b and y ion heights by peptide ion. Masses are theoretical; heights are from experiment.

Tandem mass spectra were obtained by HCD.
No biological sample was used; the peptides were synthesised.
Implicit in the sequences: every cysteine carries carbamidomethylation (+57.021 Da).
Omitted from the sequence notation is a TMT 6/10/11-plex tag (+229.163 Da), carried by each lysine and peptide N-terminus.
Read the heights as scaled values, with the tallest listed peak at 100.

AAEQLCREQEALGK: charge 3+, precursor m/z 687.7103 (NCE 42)
629.346 : 100 <b4>
433.297 : 97 <y2>
501.287 : 83 <b3>
301.207 : 60 <b1>
617.418 : 53 <y4>
372.244 : 52 <b2>
546.381 : 48 <y3>
742.430 : 47 <b5>
376.276 : 32 <y1>
722.856 : 30 <b10++>
746.461 : 19 <y5>
902.460 : 18 <b6>
758.375 : 17 <b11++>
502.285 : 14 <y7++>
1003.562 : 14 <y7>
529.784 : 12 <b7++>
780.922 : 10 <y11++>
658.335 : 8 <b9++>
880.962 : 8 <y13++>
594.306 : 6 <b8++>
660.351 : 6 <y9++>
716.893 : 5 <y10++>
845.443 : 5 <y12++>
814.917 : 4 <b12++>
1444.705 : 4 <b10>
843.428 : 3 <b13++>

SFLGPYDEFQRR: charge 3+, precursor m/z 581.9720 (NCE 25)
368.198 : 100 <y5++>
1009.519 : 42 <b7>
634.376 : 36 <b4>
785.399 : 26 <b11++>
303.677 : 20 <y4++>
175.119 : 18 <y1>
577.355 : 15 <b3>
1138.562 : 10 <b8>
464.271 : 7 <b2>
584.281 : 5 <y9++>
714.357 : 5 <y11++>
894.492 : 5 <b6>
317.202 : 3 <b1>
425.712 : 3 <y6++>
555.770 : 3 <y8++>
640.823 : 3 <y10++>
606.347 : 2 <y4>
735.390 : 2 <y5>
166.114 : 1 <y2++>
331.220 : 1 <y2>

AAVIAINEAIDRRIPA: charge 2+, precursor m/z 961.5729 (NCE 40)
471.313 : 100 <b3>
372.244 : 99 <b2>
612.394 : 61 <y5>
584.397 : 57 <b4>
655.434 : 55 <b5>
301.207 : 53 <b1>
456.293 : 23 <y4>
768.518 : 16 <b6>
187.108 : 13 <y2>
882.561 : 9 <b7>
1011.604 : 8 <b8>
811.981 : 7 <b13++>
1310.752 : 7 <b11>
1082.641 : 5 <b9>
917.049 : 4 <b15++>
300.192 : 2 <y3>
726.420 : 2 <y13++>
733.930 : 2 <b12++>
911.542 : 2 <y8>
1195.725 : 2 <b10>
1338.749 : 2 <y12>
811.473 : 1 <y15++>
1451.833 : 1 <y13>

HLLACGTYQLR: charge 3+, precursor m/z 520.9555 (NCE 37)
480.313 : 100 <b2>
367.229 : 97 <b1>
737.394 : 53 <y6>
897.425 : 36 <y7>
968.462 : 32 <y8>
175.119 : 31 <y1>
593.397 : 31 <b3>
579.325 : 23 <y4>
664.434 : 22 <b4>
297.202 : 17 <b3++>
680.373 : 15 <y5>
416.262 : 14 <y3>
240.660 : 12 <b2++>
288.203 : 8 <y2>
332.721 : 7 <b4++>
184.118 : 5 <b1++>
693.874 : 2 <b10++>
824.465 : 2 <b5>
1081.546 : 2 <y9>
290.166 : 1 <y4++>

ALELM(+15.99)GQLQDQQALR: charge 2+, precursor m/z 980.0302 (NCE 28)
615.357 : 100 <y5>
543.334 : 67 <b3>
175.119 : 50 <y1>
301.207 : 50 <b1>
414.291 : 50 <b2>
656.418 : 33 <b4>
1156.607 : 17 <y10>

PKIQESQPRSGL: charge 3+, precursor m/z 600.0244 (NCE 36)
635.382 : 100 <b7++>
527.837 : 73 <b5++>
463.315 : 68 <b4++>
399.286 : 66 <b3++>
744.400 : 58 <y7>
529.309 : 52 <y5>
342.744 : 49 <b2++>
571.353 : 49 <b6++>
873.442 : 33 <y8>
1001.501 : 27 <y9>
132.102 : 21 <y1>
189.123 : 16 <y2>
1114.585 : 14 <y10>
736.425 : 13 <y11++>
657.368 : 12 <y6>
276.155 : 7 <y3>

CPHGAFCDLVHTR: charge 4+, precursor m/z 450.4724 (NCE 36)
587.752 : 100 <b8++>
413.226 : 79 <y3>
376.689 : 71 <b5++>
341.171 : 49 <b4++>
512.294 : 38 <y4>
390.201 : 31 <b1>
175.119 : 30 <y1>
312.660 : 26 <b3++>
207.116 : 25 <y3++>
276.167 : 25 <y2>
450.223 : 23 <b6++>
450.721 : 18 <y7++>
624.313 : 17 <b3>
542.257 : 13 <b12+++>
530.239 : 11 <b7++>
740.405 : 9 <y6>
900.436 : 8 <y7>
256.651 : 7 <y4++>
752.371 : 6 <b5>
487.254 : 4 <b2>
681.334 : 4 <b4>
313.193 : 2 <y5++>
524.256 : 2 <y8++>
644.294 : 2 <b9++>
899.440 : 2 <b6>

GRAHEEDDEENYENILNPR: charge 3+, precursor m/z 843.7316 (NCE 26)
570.268 : 100 <b8++>
512.754 : 64 <b7++>
756.332 : 59 <b11++>
959.406 : 37 <b14++>
726.426 : 36 <y6>
855.468 : 36 <y7>
272.172 : 35 <y2>
634.789 : 33 <b9++>
699.310 : 33 <b10++>
175.119 : 31 <y1>
1132.575 : 26 <y9>
1018.532 : 25 <y8>
902.385 : 23 <b13++>
499.299 : 22 <y4>
455.241 : 21 <b6++>
1390.660 : 20 <y11>
386.215 : 18 <y3>
390.719 : 16 <b5++>
1505.687 : 15 <y12>
1261.617 : 13 <y10>
612.383 : 12 <y5>
326.198 : 10 <b4++>
837.863 : 10 <b12++>
1139.528 : 9 <b8>
780.431 : 7 <b5>
1015.948 : 7 <b15++>
1024.501 : 7 <b7>
1178.038 : 7 <b18++>
443.293 : 5 <b2>
222.150 : 4 <b2++>
287.192 : 4 <b1>
909.474 : 4 <b6>
1129.512 : 4 <b17++>
514.330 : 3 <b3>
651.389 : 3 <b4>
1268.570 : 3 <b9>
1397.613 : 3 <b10>
1620.714 : 3 <y13>
1749.756 : 3 <y14>
1008.432 : 2 <y16++>
257.669 : 1 <b3++>

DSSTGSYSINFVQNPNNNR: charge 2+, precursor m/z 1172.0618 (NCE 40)
345.197 : 100 <b1>
175.119 : 39 <y1>
614.300 : 39 <y5>
432.229 : 33 <b2>
519.261 : 29 <b3>
764.362 : 24 <b6>
1014.458 : 16 <b8>
620.309 : 15 <b4>
677.330 : 14 <b5>
289.162 : 13 <y2>
728.343 : 13 <y6>
927.426 : 12 <b7>
403.205 : 11 <y3>
856.402 : 8 <y7>
1241.585 : 8 <b10>
955.470 : 6 <y8>
1127.542 : 5 <b9>
1216.582 : 5 <y10>
517.248 : 4 <y4>
1102.539 : 3 <y9>
1388.653 : 3 <b11>
1416.698 : 2 <y12>
1329.666 : 1 <y11>
1487.722 : 1 <b12>

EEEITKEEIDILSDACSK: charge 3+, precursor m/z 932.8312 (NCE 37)
837.946 : 100 <b10++>
694.376 : 56 <y4>
723.890 : 44 <b8++>
896.435 : 41 <y6>
376.276 : 33 <y1>
617.298 : 30 <b3>
463.308 : 28 <y2>
359.213 : 25 <b1>
623.338 : 23 <y3>
659.369 : 23 <b7++>
488.255 : 21 <b2>
1009.519 : 21 <y7>
894.488 : 20 <b11++>
1122.603 : 18 <y8>
730.382 : 16 <b4>
809.402 : 16 <y5>
594.847 : 11 <b6++>
780.432 : 10 <b9++>
831.430 : 10 <b5>
951.030 : 8 <b12++>
1052.059 : 8 <b14++>
1237.630 : 7 <y9>
994.546 : 3 <b13++>
1350.714 : 3 <y10>
619.318 : 2 <y9++>
1034.056 : 2 <y14++>
1090.598 : 2 <y15++>
1219.641 : 2 <y17++>
1479.756 : 2 <y11>

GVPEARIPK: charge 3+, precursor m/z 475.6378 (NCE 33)
407.279 : 100 <y5++>
612.355 : 39 <b4>
473.328 : 38 <y2>
376.276 : 20 <y1>
386.260 : 19 <b2>
420.250 : 17 <b6++>
237.168 : 7 <y2++>
520.327 : 7 <y7++>
586.413 : 7 <y3>
287.192 : 2 <b1>
476.793 : 2 <b7++>
683.393 : 2 <b5>
569.861 : 1 <y8++>

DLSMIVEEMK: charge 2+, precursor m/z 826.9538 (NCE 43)
345.197 : 100 <b1>
545.313 : 82 <b3>
676.354 : 77 <b4>
376.276 : 63 <y1>
789.438 : 41 <b5>
458.281 : 38 <b2>
507.316 : 25 <y2>
765.401 : 22 <y4>
864.470 : 21 <y5>
888.506 : 19 <b6>
636.359 : 18 <y3>
1017.549 : 16 <b7>
1146.591 : 7 <b8>
977.554 : 5 <y6>

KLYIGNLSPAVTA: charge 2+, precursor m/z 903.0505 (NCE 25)
808.003 : 100 <b11++>
674.424 : 81 <b8++>
758.469 : 81 <b10++>
458.261 : 57 <y5>
858.527 : 35 <b12++>
630.908 : 24 <b7++>
1347.840 : 23 <b8>
545.293 : 9 <y6>
574.366 : 8 <b6++>
1260.808 : 7 <b7>
191.103 : 5 <y2>
290.171 : 5 <y3>
976.660 : 5 <b4>
587.428 : 3 <b1>
700.512 : 3 <b2>
863.576 : 3 <b3>
1147.724 : 3 <b6>
722.950 : 2 <b9++>
1033.681 : 1 <b5>